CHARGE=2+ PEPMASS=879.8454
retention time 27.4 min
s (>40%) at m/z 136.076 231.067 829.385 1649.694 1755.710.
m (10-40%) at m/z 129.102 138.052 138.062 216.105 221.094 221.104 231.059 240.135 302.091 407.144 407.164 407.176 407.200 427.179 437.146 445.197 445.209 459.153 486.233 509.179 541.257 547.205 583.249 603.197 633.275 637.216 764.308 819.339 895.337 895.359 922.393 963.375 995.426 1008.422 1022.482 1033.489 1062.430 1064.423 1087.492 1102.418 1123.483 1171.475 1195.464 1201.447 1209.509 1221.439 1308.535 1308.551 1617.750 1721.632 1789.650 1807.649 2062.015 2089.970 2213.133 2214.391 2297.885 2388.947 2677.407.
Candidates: {"DMKEEMMNDAIDDAM": 0.90}
Molecular formula: C68H111N17O29S4
Calculated monoisotopic mass: 1757.6616 Da
Mass error: +8.3 ppm
Matched intensity: 11%
From protein: Charged multivesicular body protein 2a (CHMP2A, O43633)
Taxon: Homo sapiens
Neutral mass: 1757.676 Da
Order not shown by the fragments: D1-E5, N8-A10, A14-M15
What each peak is:
221.094,y2
633.275,b5
764.308,b6
895.337,b7
995.426,y9
1195.464,b10
1308.535,b11

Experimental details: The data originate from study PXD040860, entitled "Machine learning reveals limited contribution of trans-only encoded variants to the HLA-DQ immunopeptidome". Biological source: Homo sapiens. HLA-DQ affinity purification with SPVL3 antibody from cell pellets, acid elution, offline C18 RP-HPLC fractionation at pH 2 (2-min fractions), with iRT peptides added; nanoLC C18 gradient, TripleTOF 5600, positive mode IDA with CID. Conditions of this sample: run type: fraction series; strain: IHW09004; material: HLA-homozygous B lymphoblastoid cells; medium: RPMI with 15% fetal bovine serum and sodium pyruvate; extract: HLA-DQ-bound peptides (SPVL3 antibody affinity eluate); fraction: RP-HPLC fraction 23. No protease was used to prepare these peptides. Tandem mass spectra were obtained on TripleTOF 5600.